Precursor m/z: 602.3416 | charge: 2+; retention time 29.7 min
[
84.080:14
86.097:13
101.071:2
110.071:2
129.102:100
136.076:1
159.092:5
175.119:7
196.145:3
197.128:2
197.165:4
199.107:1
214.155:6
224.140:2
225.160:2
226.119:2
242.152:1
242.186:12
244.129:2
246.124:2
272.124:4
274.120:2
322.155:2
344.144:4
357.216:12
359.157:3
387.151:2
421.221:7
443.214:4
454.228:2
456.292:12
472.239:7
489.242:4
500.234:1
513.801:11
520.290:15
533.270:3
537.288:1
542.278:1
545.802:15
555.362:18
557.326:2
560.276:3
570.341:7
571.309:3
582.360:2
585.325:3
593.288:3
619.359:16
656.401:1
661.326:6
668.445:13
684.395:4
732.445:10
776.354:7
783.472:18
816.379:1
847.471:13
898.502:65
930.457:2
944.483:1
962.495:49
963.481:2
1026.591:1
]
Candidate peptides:
#1 LKDDLVVVM(ox)R, 0.99
Mods: oxidation on M9; Formula: C52H94N14O16S; Calculated monoisotopic mass: 1202.6693 Da; Precursor error: -0.5 ppm; Explained intensity: 67%; Protein match: Phospho-2-dehydro-3-deoxyheptonate aldolase (SMACR_03269, A0A8S9A1B4); Position in protein: 89-98; Observed mass: 1202.669 Da; Order taken from the database: none
Peak assignments:
  175.119 y1 +R
  322.155 y2 +M(ox)
  421.221 y3 +V
  520.290 y4 +V
  619.359 y5 +V
  732.445 y6 +L
  847.471 y7 +D
  962.495 y8 +D
  545.802 y9(2+) +K
  242.186 b2 +LK
  357.216 b3 +D
  472.239 b4 +D
  585.325 b5 +L
  684.395 b6 +V
  783.472 b7 +V
  456.292 y4-64
  555.362 y5-64
  668.445 y6-64
  898.502 y8-64
  944.483 y8-18
  1026.591 y9-64
  513.801 y9-64(2+)
  537.288 y9-17(2+)
  225.160 b2-17
  454.228 b4-18
  557.326 a5
  656.401 a6
  570.341 precursor-64(2+)
  344.144 int(DDL)
  359.157 int(KDD)
  443.214 int(DDLV)
  84.080 imm. K-17
  86.097 imm. L/I

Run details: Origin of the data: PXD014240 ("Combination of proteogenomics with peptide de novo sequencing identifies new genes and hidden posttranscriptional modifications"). The sample was sourced from Sordaria macrospora. Proteins were cut into peptides with trypsin.